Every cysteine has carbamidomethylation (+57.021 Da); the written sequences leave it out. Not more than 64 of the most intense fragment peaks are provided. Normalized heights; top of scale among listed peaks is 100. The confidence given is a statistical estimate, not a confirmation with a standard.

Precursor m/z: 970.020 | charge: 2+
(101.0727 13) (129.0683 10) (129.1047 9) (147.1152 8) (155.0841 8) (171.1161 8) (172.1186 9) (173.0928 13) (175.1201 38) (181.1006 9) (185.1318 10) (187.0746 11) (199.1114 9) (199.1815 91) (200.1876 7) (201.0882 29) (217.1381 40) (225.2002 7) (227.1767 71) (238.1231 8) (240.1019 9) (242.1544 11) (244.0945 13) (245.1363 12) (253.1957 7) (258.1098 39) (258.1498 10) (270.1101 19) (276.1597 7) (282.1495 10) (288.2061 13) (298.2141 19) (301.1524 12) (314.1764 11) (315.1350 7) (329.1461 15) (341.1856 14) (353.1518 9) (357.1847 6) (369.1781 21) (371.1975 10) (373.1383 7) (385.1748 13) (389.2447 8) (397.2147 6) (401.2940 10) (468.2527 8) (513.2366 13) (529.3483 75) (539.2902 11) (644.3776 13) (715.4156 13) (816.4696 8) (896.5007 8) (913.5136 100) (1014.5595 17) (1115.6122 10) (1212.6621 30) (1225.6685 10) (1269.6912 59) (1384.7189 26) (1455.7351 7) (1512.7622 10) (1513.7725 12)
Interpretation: LIAEGAN(deam)GPTTPTADQILR
How sure: almost certain
Elemental formula: C83H139N23O30; Calculated monoisotopic mass: 1938.0058 Da; Backbone bonds with an ion: 17 of 18; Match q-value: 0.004; Stretches of unproven order: none
Ion assignments:
ion	m/z
y8	913.51
a2	199.18
y4	529.35
b2	227.18
y12	1269.69
int(AEG)	258.11
y1	175.12
y11	1212.66
int(AE)	201.09
y13	1384.72
b3	298.21
int(N(deam)GP)	270.11
y9	1014.56
int(AEGA)	329.15
int(PTADQ)	513.24
y6	715.42
int(TA)	173.09
int(DQ)	244.09
Q immonium	101.07
y2	288.21
y5	644.38
int(PTAD)	385.17
y15 isotope	1513.77
int(EG)	187.07
y15	1512.76
int(GA)	129.07
int(IAEG)	371.20
y3	401.29
y10	1115.61
y7	816.47
int(GP)	155.08
y8-17	896.50
y14	1455.74
int(EGAN(deam))	373.14

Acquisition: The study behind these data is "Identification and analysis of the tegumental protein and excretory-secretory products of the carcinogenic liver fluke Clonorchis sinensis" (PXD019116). The study's record names Rattus norvegicus and Clonorchis sinensis. Recorded for this sample: time: adult stage. For digestion, trypsin was used. Spectra from LTQ Orbitrap Elite.